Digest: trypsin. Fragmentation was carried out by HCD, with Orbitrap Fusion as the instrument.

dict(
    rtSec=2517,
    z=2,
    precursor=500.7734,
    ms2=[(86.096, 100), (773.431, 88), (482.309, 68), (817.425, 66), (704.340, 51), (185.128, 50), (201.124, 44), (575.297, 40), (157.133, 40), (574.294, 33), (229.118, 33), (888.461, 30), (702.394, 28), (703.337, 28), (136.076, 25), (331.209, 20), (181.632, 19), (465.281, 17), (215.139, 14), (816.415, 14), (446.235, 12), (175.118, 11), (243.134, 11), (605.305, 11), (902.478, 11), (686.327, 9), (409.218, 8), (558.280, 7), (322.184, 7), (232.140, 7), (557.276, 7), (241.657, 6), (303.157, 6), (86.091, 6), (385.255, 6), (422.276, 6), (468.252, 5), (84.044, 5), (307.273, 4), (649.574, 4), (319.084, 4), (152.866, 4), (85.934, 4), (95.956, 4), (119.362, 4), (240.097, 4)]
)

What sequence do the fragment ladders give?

In neutral form, the 2+ precursor at m/z 500.7734 has a mass of 999.532 Da.

y series, C-terminal end first, starting from the mass of water plus a proton (19.018):
y1 175.118: +156.100 = R
y2 232.140: +57.022 = G
y3 331.209: +99.069 = V
y4 446.235: +115.026 = D
y5 574.294: +128.059 = Q
y6 703.337: +129.043 = E
y7 816.415: +113.078 = L/I
From the final y ion to the whole peptide (MH+): 184.12 = a gap, perhaps A + L/I

Partial sequence: [184.12]LEQDVGR. Leu and Ile weigh the same, so both are written L.

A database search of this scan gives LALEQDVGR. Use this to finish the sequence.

184.12 Da is LA, whose residues add up to 184.121.
Its calculated mass is 999.535 Da, and the precursor gives 999.532.

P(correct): 99%
Matched peaks:
- 86.096: L/I immonium
- 185.128: b(2)
- 157.133: a(2)
- 574.294: y(5)
- 703.337: y(6)
- 331.209: y(3)
- 816.415: y(7)
- 446.235: y(4)
- 175.118: y(1)
- 232.140: y(2)
- 84.044: E-18 immonium